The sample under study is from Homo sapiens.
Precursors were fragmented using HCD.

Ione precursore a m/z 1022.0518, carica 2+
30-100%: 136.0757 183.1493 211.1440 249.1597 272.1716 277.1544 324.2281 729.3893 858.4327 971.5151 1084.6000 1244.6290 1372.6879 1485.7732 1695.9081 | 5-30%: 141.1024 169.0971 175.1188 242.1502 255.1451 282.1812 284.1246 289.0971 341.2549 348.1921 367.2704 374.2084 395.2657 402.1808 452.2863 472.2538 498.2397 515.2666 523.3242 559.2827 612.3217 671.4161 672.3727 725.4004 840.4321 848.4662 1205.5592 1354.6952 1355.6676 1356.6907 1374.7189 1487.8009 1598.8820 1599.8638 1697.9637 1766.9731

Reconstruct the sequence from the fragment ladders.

Given a precursor m/z of 1022.0518 and a charge of 2+, the neutral mass equals 2042.089 Da.

y ions: C-terminus first, starting mass water plus a proton (19.018):
y1 175.1188: +156.1010 = R
y2 272.1716: +97.0528 = P
y4 472.2538: +200.0822 = a gap that may be A + E (this step gives no order)
y5 559.2827: +87.0289 = S
y6 672.3727: +113.0900 = L/I
y7 729.3893: +57.0166 = G
y8 858.4327: +129.0434 = E
y9 971.5151: +113.0824 = L/I
y10 1084.6000: +113.0849 = L/I
y11 1244.6290: +160.0290 = C(+57.02)
y12 1372.6879: +128.0589 = Q
y13 1485.7732: +113.0853 = L/I
y15 1695.9081: +210.1349 = a gap that may be L/I + P (this step gives no order)
Last y ion to whole peptide (MH+): 347.19 = a stretch that the mass alone does not identify

b series, read from the N-terminus, starting from a proton (1.007):
b2 277.1544: +276.1471 = a gap that may be L/I + Y (this step gives no order)
b3 348.1921: +71.0377 = A
b? 671.4161: +323.2240 = a stretch that the mass alone does not identify

Reading, N- to C-terminus: [276.1471]A[210.1349]LQC(+57.02)LLEGLS[200.0822]PR (unresolved stretches are given as masses). Mass does not tell L from I, so L stands for either.

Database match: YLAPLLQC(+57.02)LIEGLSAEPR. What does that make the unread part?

YL accounts for the 276.1471 gap (calc. 276.147).
PL accounts for the 210.1349 gap (calc. 210.137).
AE accounts for the 200.0822 gap (calc. 200.080).
Calculated mass 2042.087 Da; observed 2042.089 Da.

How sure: confident, 99%
Peak annotations: 272.1716 y2, 1244.6290 y11, 211.1440 int(PL), 729.3893 y7, 277.1544 b2, 971.5151 y9, 1372.6879 y12, 249.1597 a2, 1485.7732 y13, 858.4327 y8, 183.1493 int(PL-CO), 1695.9081 y15, 1084.6000 y10, 136.0757 Imm-Y, 324.2281 int(PLL), 452.2863 int(PLLQ), 559.2827 y5, 282.1812 int(LAP), 1355.6676 y12-NH3, 169.0971 int(AP), 725.4004 int(PLLQC(+57.02)L), 255.1451 y2-NH3, 175.1188 y1, 242.1502 int(LQ), 472.2538 y4, 348.1921 b3, 402.1808 int(LQC(+57.02)), 848.4662 y15 2+, 141.1024 int(AP-CO), 612.3217 int(PLLQC(+57.02)), 289.0971 int(QC(+57.02)), 671.4161 b6, 395.2657 int(LAPL), 672.3727 y6, 515.2666 int(LLQC(+57.02))